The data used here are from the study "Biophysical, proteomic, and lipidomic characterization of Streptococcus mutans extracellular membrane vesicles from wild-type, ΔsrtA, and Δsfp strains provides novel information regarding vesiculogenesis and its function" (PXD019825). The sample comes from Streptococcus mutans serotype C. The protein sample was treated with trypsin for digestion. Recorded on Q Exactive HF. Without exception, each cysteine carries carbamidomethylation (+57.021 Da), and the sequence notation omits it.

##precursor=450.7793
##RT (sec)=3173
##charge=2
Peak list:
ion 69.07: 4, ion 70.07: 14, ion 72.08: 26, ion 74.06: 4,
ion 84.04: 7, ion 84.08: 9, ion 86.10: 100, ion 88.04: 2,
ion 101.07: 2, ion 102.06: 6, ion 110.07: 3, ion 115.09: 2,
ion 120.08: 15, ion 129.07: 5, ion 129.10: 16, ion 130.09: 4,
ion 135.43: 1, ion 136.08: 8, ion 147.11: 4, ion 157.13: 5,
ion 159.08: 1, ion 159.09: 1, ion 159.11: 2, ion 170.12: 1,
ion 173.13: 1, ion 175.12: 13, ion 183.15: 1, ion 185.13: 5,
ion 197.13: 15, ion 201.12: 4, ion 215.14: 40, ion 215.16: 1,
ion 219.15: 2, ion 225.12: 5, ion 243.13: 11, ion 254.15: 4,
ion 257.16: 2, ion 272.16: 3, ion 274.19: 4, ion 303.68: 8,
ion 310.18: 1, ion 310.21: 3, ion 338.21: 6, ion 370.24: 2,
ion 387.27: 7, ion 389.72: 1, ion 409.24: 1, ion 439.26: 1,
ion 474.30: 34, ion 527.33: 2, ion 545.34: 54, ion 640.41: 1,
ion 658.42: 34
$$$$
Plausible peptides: {"EIIASLVR": "99%"}
Chemical formula: C40H73N11O12 | Explained intensity: 74% | Backbone bonds with an ion: 6 of 7 | Protein: Polyribonucleotide nucleotidyltransferase (pnp, Q8DWB2) | Organism: Streptococcus mutans | Precursor neutral mass: 899.544 Da | Order taken from the database: E1-I2
Ion assignments: [(175.12, "y1"), (274.19, "y2"), (387.27, "y3"), (474.30, "y4"), (545.34, "y5"), (658.42, "y6"), (243.13, "b2"), (257.16, "y2-NH3"), (370.24, "y3-NH3"), (527.33, "y5-H2O"), (225.12, "b2-H2O"), (338.21, "b3-H2O"), (409.24, "b4-H2O"), (102.06, "a1"), (215.14, "a2"), (157.13, "internal IA-CO"), (159.08, "internal AS"), (173.13, "internal SL-CO"), (185.13, "internal IA"), (201.12, "internal SL"), (254.15, "internal IAS-H2O"), (272.16, "internal IAS"), (72.08, "imm. V"), (84.04, "imm. E-H2O"), (86.10, "imm. L/I")]